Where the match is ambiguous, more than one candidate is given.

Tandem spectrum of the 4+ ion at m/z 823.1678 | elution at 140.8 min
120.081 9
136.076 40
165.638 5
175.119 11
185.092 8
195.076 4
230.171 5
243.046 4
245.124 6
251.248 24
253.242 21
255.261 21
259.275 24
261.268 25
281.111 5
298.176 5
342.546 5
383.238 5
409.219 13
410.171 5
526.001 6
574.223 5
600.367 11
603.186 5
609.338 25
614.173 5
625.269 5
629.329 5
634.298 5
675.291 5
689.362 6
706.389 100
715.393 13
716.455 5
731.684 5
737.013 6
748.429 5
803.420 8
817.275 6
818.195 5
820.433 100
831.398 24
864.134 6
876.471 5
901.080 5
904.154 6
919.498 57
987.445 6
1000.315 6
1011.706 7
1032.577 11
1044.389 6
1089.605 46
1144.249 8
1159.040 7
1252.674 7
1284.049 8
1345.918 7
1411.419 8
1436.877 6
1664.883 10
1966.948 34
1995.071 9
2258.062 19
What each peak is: imm. F at 120.081, imm. Y at 136.076, y1 at 175.119, internal PS at 185.092, tag ion at 230.171, y2-NH3 at 245.124, internal PSI at 298.176, y3 at 409.219, b3 at 600.367, y5 at 609.338, y6-NH3 at 689.362, y6 at 706.389, b4 at 715.393, y7 at 820.433, y8 at 919.498, y9 at 1032.577, y10 at 1089.605, y11 at 1252.674, b13 at 1966.948, b16 at 2258.062
Candidate peptides:
#1 [+229.1629]-RVDDNK[+229.1629]NYGDESDAYGLVNPSIFSR (prob. 99%)
Elemental formula: C137[13C]8H223N37[15N]2O48
Calculated monoisotopic mass: 3288.6417 Da
Cleavages seen: 12 of 24
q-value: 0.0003
Precursor neutral mass: 3288.642 Da
Order taken from the database: R1-D3, N5-D13, S21-I22, F23-S24

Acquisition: In terms of species, the sample is from Mytilus galloprovincialis. Conditions of this sample: run type: fraction series; material: gills; mixed conditions: control, solvent control (acetone) and TDCPP 10 µg/L at 7 and 28 days; extract: high pH reversed-phase peptide fraction; fraction: fraction 4. Digestion was done with trypsin. Instrument for these spectra: LTQ Orbitrap Elite.